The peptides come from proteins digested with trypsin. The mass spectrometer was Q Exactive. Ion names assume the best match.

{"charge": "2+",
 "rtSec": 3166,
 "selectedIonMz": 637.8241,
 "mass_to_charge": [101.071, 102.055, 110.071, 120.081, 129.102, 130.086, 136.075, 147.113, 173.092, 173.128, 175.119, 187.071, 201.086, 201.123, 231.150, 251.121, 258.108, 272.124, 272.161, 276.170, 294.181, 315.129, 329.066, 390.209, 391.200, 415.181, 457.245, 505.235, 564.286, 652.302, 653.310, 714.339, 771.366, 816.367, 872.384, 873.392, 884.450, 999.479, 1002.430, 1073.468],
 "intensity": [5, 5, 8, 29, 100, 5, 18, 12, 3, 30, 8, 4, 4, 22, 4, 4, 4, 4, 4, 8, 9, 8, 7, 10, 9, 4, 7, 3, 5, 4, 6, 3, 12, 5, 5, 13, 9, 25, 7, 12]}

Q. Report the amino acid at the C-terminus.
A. Lysine, i.e. K.

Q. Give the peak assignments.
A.
- y1, 147.113
- y2, 294.181
- y3, 457.245
- y5, 714.339
- y6, 771.366
- y7, 884.450
- y8, 999.479
- y9++, 564.286
- b2, 276.170
- b3, 391.200
- y1-H2O, 129.102
- y1-NH3, 130.086
- internal GEQ, 315.129
- internal DLGE, 415.181
- immonium Q, 101.071
- immonium E, 102.055
- immonium F, 120.081
- immonium Y, 136.075

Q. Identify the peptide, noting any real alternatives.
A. FKDLGEQYFK - very high, 99%
Likely co-fragmented peptide: SLAEGYFDSAGR [z=2] - y1 175.119, b2 201.123, b3 272.161, y4 390.209, y5 505.235, y6 652.302, y8 872.384